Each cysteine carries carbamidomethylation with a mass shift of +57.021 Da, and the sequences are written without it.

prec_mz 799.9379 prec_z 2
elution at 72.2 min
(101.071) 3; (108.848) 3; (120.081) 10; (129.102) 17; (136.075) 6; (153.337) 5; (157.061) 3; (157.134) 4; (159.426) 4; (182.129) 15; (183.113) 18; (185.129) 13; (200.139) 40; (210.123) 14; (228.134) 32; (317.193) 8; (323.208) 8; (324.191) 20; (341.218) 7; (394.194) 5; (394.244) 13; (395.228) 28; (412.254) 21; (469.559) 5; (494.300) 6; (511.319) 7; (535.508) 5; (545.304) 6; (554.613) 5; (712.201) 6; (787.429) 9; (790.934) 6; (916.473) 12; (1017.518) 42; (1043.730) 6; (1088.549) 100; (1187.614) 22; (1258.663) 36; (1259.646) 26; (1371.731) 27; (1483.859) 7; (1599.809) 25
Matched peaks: y3 = 317.193, y5 = 545.304, y7 = 787.429, y8 = 916.473, y9 = 1017.518, y10 = 1088.549, y11 = 1187.614, y12 = 1258.663, y13 = 1371.731, b2 = 228.134, b3 = 341.218, b4 = 412.254, b5 = 511.319, b2-H2O = 210.123, b3-H2O = 323.208, b3-NH3 = 324.191, b4-H2O = 394.244, b4-NH3 = 395.228, b5-NH3 = 494.300, a1 = 101.071, a2 = 200.139, prec-H2O++ = 790.934, internal IA-CO = 157.134, internal IA = 185.129
Best hit: QVIAVATEIEIDAAR - 99%
Molecular formula: C69H119N19O24
Explained intensity: 74%
Backbone bonds with an ion: 9 of 14
Taxon: Drosophila melanogaster
Stretches of unproven order: Q1-V2, I9-E10, I11-D12, A13-R15

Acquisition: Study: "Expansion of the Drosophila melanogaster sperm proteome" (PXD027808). The sample was taken from Drosophila melanogaster. Sample conditions: strain: w1118; material: sperm from seminal vesicles; time: 7 days old; medium: cornmeal medium. Proteins were subjected to digestion with trypsin. Acquisition was done on Q Exactive.